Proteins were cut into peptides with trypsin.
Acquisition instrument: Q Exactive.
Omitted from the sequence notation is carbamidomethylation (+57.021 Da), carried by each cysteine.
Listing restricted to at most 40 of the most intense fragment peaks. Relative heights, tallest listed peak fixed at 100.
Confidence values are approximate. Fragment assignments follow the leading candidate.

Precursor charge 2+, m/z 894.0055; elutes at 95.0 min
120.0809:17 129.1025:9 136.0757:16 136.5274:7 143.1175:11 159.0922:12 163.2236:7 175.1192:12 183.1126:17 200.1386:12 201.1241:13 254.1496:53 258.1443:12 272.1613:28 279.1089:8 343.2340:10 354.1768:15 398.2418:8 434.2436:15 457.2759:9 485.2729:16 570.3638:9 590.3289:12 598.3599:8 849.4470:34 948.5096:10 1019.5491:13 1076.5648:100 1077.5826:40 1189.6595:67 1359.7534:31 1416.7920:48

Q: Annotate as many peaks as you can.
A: y3 at 434.2436, y5 at 590.3289, y8 at 849.4470, y9 at 948.5096, y10 at 1019.5491, y11 at 1076.5648, y12 at 1189.6595, y14 at 1359.7534, y15 at 1416.7920, b2 at 201.1241, b3 at 272.1613, b6 at 485.2729, b7 at 598.3599, y1-H2O at 129.1025, b2-H2O at 183.1126, b3-H2O at 254.1496, a6 at 457.2759, a7 at 570.3638, int(SAV) at 258.1443, imm(W) at 159.0922

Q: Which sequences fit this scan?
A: ISAVGGIIGAVSTAGVTWK
Confidence in the match: 99%
Could also be: n/a

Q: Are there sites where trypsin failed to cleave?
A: Zero missed sites.